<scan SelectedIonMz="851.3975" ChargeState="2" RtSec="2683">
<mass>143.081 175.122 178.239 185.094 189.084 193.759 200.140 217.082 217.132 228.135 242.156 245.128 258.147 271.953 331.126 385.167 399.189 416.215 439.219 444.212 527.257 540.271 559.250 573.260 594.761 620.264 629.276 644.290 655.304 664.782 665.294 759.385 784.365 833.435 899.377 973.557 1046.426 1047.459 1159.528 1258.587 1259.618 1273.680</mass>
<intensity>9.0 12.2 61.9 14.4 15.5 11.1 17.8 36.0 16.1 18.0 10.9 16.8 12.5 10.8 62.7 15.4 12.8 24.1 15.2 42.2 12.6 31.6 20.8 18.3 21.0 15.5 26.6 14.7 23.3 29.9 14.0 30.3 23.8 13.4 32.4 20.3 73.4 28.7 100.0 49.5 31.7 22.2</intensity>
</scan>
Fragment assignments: a2 189.084; int(NL-CO) 200.140; b2 217.082; int(NL) 228.135; y2-H2O 258.147; b3 331.126; a4 416.215; y3 439.219; b4 444.212; y4 540.271; y5 655.304; y7 899.377; y8 1046.426; y9 1159.528; y10 1258.587
Peptide call: SENLVLFDEDTYEK (confidence 0.99)
Molecular formula: C75H112N16O29; Calculated mass: 1700.7781 Da; Matched intensity: 51%; Bond coverage: 9 of 13; Order not fixed by the main ion series: S1-E2, D8-E9, Y12-K14

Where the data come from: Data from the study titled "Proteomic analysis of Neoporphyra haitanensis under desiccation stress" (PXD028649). The sample originates from Pyropia haitanensis. The study asks how the intertidal red alga Neoporphyra haitanensis responds at the protein level to desiccation and rehydration cycling. Thalli were air-dried to set relative water contents and then rehydrated. These runs compare fully hydrated thalli with thalli dried to 5% relative water content, using label-free proteomics. Sample conditions: material: thalli; treatment: desiccation to 5% relative water content. Proteolysis was carried out with trypsin. The instrument was Orbitrap Fusion Lumos, and the fragmentation method was HCD.